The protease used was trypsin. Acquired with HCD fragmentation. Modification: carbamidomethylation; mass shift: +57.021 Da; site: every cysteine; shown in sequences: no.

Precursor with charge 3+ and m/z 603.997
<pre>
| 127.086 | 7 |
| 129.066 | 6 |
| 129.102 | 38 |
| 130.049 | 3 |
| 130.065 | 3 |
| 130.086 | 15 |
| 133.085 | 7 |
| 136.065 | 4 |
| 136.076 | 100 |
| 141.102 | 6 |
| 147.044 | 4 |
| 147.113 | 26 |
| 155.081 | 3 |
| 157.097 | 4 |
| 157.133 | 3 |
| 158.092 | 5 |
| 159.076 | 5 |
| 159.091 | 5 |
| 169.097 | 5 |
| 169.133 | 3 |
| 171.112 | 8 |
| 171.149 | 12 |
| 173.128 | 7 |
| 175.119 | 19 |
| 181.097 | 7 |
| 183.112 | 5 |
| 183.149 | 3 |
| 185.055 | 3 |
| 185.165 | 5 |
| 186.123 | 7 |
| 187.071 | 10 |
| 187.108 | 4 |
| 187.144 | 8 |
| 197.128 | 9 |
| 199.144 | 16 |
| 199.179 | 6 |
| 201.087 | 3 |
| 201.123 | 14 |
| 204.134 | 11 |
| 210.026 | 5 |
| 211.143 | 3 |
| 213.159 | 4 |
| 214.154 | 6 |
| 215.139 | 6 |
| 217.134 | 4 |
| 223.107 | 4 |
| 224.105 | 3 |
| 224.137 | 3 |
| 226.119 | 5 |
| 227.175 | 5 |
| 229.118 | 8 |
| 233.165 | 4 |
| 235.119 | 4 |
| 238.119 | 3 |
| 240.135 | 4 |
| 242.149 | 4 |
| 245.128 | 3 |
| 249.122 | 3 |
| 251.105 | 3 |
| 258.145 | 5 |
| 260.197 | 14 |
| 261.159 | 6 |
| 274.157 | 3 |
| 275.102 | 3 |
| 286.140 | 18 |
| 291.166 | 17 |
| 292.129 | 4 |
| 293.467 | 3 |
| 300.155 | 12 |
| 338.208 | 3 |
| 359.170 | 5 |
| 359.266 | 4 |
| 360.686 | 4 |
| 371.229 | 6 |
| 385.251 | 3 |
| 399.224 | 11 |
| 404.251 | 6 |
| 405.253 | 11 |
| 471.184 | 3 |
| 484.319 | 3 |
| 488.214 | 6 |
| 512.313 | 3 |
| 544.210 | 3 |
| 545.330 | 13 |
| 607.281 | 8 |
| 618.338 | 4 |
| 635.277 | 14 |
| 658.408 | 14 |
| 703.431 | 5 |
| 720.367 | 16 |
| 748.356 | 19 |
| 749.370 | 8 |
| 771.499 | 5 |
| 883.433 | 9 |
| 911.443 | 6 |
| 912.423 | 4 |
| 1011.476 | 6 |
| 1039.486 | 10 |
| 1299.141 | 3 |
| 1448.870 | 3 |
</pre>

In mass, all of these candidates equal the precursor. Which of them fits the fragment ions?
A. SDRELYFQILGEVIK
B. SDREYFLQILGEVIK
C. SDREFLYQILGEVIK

Choice C, SDREFLYQILGEVIK.

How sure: very high
Assignments:
129.10,y1-H2O
130.09,y1-NH3
136.08,imm. Y
147.11,y1
185.06,b2-H2O
260.20,y2
286.14,internal-GEV
300.16,internal-LGE
359.17,b3
359.27,y3
399.22,internal-LGEV
471.18,b4-NH3
488.21,b4
545.33,y5
607.28,a5
635.28,b5
658.41,y6
720.37,a6
748.36,b6
771.50,y7
883.43,a7
911.44,b7
1039.49,b8